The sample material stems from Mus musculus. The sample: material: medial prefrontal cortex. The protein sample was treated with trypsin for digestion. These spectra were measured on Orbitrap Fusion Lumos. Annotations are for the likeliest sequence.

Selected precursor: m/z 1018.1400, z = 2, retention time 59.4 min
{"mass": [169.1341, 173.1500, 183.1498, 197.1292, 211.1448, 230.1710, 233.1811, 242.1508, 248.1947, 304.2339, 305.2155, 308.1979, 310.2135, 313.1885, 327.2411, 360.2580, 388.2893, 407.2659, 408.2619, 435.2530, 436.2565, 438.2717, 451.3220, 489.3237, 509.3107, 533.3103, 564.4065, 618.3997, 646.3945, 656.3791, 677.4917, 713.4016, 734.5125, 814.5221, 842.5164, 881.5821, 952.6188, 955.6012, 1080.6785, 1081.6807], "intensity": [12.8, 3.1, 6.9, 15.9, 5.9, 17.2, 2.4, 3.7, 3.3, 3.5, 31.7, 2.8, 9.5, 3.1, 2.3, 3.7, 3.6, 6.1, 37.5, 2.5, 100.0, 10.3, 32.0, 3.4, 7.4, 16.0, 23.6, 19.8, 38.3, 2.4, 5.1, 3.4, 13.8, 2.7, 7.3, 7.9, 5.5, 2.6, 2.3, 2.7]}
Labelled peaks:
451.3220	y1
564.4065	y2
677.4917	y3
734.5125	y4
881.5821	y5
952.6188	y6
1080.6785	y7
436.2565	b1
533.3103	b2
646.3945	b3
842.5164	b5
955.6012	b6
408.2619	a1
618.3997	a3
814.5221	a5
169.1341	int. PV-CO
183.1498	int. PI-CO
197.1292	int. PV
211.1448	int. PI
242.1508	int. IQ
308.1979	int. PIP
310.2135	int. IPV
313.1885	int. IQA
407.2659	int. PIPV
438.2717	int. PVIQ
509.3107	int. PVIQA
656.3791	int. PVIQAF
305.2155	intact tag
1081.6807	y7 13C
Leading candidate: [+304.2071]-MPIPVIQAFGILK[+304.2071] - 0.99
Calculated monoisotopic mass: 2034.2561 Da | Mass error: +4.6 ppm | Share of listed intensity explained: 90% | Bonds covered: 11 of 12